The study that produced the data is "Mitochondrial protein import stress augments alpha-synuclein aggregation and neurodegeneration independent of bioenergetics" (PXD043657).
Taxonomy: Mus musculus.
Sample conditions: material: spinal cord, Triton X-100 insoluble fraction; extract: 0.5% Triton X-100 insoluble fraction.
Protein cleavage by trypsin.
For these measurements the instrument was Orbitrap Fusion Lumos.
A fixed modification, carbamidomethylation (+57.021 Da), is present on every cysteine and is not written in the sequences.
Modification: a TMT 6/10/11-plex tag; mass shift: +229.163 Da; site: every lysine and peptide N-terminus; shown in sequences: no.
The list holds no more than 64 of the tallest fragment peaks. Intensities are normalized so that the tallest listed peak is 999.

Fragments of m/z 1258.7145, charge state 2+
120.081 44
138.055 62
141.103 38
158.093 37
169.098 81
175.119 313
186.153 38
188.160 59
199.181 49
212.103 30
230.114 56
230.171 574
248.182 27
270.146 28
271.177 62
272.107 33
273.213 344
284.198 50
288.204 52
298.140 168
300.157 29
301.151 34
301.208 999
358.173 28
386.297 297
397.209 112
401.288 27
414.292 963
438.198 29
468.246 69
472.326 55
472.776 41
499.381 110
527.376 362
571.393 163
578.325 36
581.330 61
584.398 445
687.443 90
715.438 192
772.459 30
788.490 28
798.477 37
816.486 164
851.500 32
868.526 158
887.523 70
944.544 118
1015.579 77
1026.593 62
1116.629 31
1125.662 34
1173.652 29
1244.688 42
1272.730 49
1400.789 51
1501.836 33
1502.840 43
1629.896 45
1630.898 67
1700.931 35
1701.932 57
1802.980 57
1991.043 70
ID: ALIGMTAGATGAFVGTPAEVALIR [0.99]
PTMs: only the fixed ones
Mass error: +4.3 ppm
Bonds covered: 20 of 23
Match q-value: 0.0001
Protein's organism: Mus musculus
Measured neutral mass: 2515.414 Da
Stretches of unproven order: G15-T16, P17-E19
Peak annotations:
120.081 imm(F)
141.103 PA-CO internal
158.093 y_1-NH3
169.098 PA internal
175.119 y_1
212.103 TAG-H2O internal
230.114 TAG internal
230.171 cleaved tag
270.146 TPA internal
271.177 y_2-NH3
273.213 a_1
284.198 LIG internal
288.204 y_2
298.140 PAE internal
300.157 AEV internal
301.151 TAGA internal
301.208 b_1
386.297 a_2
397.209 PAEV internal
401.288 y_3
414.292 b_2
468.246 PAEVA internal
472.326 y_4
499.381 a_3
527.376 b_3
571.393 y_5
581.330 PAEVAL internal
584.398 b_4
687.443 a_5
715.438 b_5
788.490 a_6
798.477 b_6-H2O
816.486 b_6
851.500 y_8-NH3
868.526 y_8
887.523 b_7
944.544 b_8
1015.579 b_9
1026.593 y_10
1116.629 b_10
1125.662 y_11
1173.652 b_11
1244.688 b_12
1272.730 y_12
1400.789 y_14
1501.836 y_15
1502.840 y_15 M+1
1629.896 y_17
1630.898 y_17 M+1
1700.931 y_18
1701.932 y_18 M+1